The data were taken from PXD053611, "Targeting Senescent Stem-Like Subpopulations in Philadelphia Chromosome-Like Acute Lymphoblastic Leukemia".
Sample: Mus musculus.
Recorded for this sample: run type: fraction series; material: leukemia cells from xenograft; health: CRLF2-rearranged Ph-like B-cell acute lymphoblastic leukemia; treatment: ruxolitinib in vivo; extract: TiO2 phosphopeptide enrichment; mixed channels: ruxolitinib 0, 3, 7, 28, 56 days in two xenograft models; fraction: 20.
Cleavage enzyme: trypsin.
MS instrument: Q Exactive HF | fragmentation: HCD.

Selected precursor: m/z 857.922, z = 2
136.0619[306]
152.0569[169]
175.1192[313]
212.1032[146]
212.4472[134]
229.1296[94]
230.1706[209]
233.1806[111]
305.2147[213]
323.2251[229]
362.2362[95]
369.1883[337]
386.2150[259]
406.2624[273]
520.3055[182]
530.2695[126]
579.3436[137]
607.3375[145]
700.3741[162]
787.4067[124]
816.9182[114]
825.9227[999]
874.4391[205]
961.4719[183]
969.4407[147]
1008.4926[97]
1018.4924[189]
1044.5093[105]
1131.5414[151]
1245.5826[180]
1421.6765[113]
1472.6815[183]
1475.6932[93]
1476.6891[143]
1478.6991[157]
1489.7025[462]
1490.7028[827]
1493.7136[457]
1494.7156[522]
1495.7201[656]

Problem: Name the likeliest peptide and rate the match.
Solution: {"(+304.21)-TNSM(+15.99)SSSGLGSPNR": "99%"}

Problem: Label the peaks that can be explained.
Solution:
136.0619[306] [?]
152.0569[169] [?]
175.1192[313] [y1]
212.1032[146] [?]
212.4472[134] [?]
229.1296[94] [?]
230.1706[209] [?]
233.1806[111] [?]
305.2147[213] [tag ion]
323.2251[229] [?]
362.2362[95] [?]
369.1883[337] [y3-17]
386.2150[259] [y3]
406.2624[273] [b1]
520.3055[182] [b2]
530.2695[126] [y5]
579.3436[137] [a3]
607.3375[145] [b3]
700.3741[162] [y7]
787.4067[124] [y8]
816.9182[114] [?]
825.9227[999] [precursor-64(2+)]
874.4391[205] [y9]
961.4719[183] [y10]
969.4407[147] [?]
1008.4926[97] [b8-64]
1018.4924[189] [?]
1044.5093[105] [y11-64]
1131.5414[151] [y12-64]
1245.5826[180] [y13-64]
1421.6765[113] [?]
1472.6815[183] [?]
1475.6932[93] [?]
1476.6891[143] [?]
1478.6991[157] [?]
1489.7025[462] [?]
1490.7028[827] [?]
1493.7136[457] [?]
1494.7156[522] [?]
1495.7201[656] [?]

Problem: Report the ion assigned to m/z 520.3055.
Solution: m/z 520.3055 is identified as b2, representing the first 2 residues (TN), charge 1+.

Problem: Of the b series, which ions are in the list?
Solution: b1, b2 and b3.